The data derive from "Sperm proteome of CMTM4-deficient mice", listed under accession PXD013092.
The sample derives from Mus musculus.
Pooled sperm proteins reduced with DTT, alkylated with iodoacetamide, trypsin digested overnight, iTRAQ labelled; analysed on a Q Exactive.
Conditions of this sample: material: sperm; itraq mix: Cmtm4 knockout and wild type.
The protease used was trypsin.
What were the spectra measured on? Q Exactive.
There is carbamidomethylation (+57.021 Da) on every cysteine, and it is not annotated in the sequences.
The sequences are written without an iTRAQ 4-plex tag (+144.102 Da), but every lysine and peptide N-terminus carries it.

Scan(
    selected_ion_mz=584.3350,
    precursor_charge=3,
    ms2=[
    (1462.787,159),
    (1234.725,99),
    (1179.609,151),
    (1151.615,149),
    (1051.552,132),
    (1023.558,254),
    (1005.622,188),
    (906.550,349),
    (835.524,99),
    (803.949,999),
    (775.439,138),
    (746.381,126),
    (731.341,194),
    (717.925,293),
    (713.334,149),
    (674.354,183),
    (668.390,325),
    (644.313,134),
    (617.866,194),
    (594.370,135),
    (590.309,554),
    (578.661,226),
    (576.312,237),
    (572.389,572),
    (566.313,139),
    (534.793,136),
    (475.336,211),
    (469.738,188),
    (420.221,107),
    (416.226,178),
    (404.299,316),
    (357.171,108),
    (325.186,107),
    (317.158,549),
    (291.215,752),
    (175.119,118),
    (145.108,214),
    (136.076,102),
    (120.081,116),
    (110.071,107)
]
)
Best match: no reliable match
Precursor neutral mass: 1749.983 Da